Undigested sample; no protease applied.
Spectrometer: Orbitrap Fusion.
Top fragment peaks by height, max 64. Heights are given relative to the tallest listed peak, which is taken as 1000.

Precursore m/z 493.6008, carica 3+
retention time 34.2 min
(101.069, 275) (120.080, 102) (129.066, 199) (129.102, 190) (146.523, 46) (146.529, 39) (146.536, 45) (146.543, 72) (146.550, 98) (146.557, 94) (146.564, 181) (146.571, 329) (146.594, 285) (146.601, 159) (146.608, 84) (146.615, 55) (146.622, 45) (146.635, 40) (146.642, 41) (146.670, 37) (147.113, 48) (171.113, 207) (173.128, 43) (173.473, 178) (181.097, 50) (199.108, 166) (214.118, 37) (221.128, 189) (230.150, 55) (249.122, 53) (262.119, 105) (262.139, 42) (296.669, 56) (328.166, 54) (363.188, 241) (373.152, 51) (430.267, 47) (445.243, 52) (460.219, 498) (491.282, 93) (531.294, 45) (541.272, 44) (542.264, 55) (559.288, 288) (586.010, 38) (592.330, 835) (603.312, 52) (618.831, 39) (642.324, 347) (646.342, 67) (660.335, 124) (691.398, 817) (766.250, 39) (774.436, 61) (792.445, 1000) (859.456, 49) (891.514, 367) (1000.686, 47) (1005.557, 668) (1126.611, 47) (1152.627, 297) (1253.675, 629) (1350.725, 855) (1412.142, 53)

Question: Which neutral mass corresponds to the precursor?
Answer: 1477.781 Da, from (m/z − 1.00728) × 3.

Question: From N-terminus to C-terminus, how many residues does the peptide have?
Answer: 14 residues in total.

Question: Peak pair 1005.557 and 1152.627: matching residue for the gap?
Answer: Here the gap is 147.070, a match for phenylalanine (F) with its residue mass of 147.068.

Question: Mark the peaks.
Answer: 147.113 -> y1; 262.139 -> y2; 363.188 -> y3; 491.282 -> y4; 592.330 -> y5; 296.669 -> y5(2+); 691.398 -> y6; 792.445 -> y7; 891.514 -> y8; 1005.557 -> y9; 1152.627 -> y10; 1253.675 -> y11; 1350.725 -> y12; 129.066 -> b2; 129.102 -> y1-H2O; 774.436 -> y7-H2O; 618.831 -> y11-NH3(2+); 171.113 -> int(PT-CO); 181.097 -> int(PT-H2O); 199.108 -> int(PT); 214.118 -> int(NV); 221.128 -> int(TF-CO); 230.150 -> int(TK); 249.122 -> int(TF); 262.119 -> int(FN); 430.267 -> int(TVTK); 460.219 -> int(PTFN); 559.288 -> int(PTFNV); 660.335 -> int(PTFNVT); 120.080 -> imm F

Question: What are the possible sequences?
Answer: GAPTFNVTVTKTDK
Estimated probability: 99%
Not ruled out: -

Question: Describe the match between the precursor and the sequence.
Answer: The error is +2.0 ppm relative to the theoretical m/z of 493.5998.

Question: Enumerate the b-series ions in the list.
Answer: b2.

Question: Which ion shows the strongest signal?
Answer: The peak at m/z 792.445 is y7: the last 7 residues (TVTKTDK), charge 1+.